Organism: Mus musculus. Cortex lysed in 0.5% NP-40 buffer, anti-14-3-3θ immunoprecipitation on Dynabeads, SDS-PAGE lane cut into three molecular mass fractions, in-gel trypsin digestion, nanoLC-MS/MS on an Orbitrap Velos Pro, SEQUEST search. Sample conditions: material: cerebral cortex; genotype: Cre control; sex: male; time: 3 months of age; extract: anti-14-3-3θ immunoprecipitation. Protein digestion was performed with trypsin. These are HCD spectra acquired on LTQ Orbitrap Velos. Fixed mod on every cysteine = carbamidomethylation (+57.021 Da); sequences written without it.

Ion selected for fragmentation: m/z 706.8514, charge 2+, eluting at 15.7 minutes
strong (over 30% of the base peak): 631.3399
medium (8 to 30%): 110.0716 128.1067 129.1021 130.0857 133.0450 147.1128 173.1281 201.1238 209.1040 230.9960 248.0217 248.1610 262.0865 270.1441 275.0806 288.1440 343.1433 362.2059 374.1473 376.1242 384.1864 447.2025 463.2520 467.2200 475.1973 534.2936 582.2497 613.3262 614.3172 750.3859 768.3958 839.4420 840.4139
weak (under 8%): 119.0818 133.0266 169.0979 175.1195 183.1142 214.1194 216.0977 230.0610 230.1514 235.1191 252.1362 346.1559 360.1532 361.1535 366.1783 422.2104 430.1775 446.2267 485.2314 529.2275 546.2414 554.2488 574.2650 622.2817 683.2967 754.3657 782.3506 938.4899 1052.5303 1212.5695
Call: VTCNVAHPATNTK
Estimated confidence: confident
Not ruled out: none in contention
Mods: only the fixed ones; Error: +0.3 ppm; Backbone bonds with an ion: 11 of 12
Interpreted peaks: 110.0716 -> Imm-H | 129.1021 -> y1-H2O | 130.0857 -> y1-NH3 | 147.1128 -> y1 | 169.0979 -> int PA | 173.1281 -> a2 | 183.1142 -> b2-H2O | 201.1238 -> b2 | 209.1040 -> int AH | 214.1194 -> int NV | 216.0977 -> int TN | 230.1514 -> y2-H2O | 235.1191 -> int HP | 248.1610 -> y2 | 252.1362 -> int PAT-H2O | 262.0865 -> int TC | 270.1441 -> int PAT | 275.0806 -> int CN | 343.1433 -> b3-H2O | 361.1535 -> b3 | 362.2059 -> y3 | 374.1473 -> int CNV | 384.1864 -> int PATN | 446.2267 -> y4-NH3 | 447.2025 -> a4 | 463.2520 -> y4 | 467.2200 -> b9-NH3²⁺ | 475.1973 -> b4 | 485.2314 -> int PATNT | 534.2936 -> y5 | 574.2650 -> b5 | 613.3262 -> y6-H2O | 614.3172 -> y6-NH3 | 631.3399 -> y6 | 750.3859 -> y7-H2O | 754.3657 -> a7 | 768.3958 -> y7 | 782.3506 -> b7 | 839.4420 -> y8 | 938.4899 -> y9 | 1052.5303 -> y10 | 1212.5695 -> y11